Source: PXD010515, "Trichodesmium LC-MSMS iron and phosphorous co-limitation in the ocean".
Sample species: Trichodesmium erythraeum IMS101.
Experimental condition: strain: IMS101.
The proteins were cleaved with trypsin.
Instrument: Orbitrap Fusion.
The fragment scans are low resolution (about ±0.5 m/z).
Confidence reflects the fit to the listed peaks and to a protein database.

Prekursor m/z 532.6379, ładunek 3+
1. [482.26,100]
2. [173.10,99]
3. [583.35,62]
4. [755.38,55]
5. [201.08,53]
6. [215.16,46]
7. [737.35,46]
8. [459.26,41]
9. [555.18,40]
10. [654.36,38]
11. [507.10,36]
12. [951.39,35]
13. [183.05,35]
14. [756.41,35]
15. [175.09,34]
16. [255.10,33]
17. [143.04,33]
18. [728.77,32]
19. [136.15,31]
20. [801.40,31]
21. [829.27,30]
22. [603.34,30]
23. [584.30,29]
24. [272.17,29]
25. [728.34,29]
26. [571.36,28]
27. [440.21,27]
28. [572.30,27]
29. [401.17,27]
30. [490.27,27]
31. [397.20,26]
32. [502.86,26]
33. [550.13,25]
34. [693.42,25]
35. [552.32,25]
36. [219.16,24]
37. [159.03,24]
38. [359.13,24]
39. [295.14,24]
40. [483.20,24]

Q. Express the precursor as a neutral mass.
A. 1594.892 Da; that is (m/z − 1.00728) times 3.

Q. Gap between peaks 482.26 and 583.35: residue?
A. The peaks are 101.09 apart, matching threonine (T) with residue mass 101.05.

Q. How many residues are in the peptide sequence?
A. It has 15 residues.

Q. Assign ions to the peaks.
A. y1 175.09, y2 272.17, y4 482.26, y5 583.35, y6 654.36, y7 755.38, b2 201.08, b7 728.34, b10^2 507.10, b2-H2O 183.05, b4-H2O 397.20, a2 173.10, y4 isotope 483.20, y5 isotope 584.30, y7 isotope 756.41

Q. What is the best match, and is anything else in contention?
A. AEVDVLTLTATPIPR - very strong

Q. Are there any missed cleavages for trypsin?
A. No missed cleavages.

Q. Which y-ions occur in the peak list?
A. y1, y2, y4, y5, y6 and y7.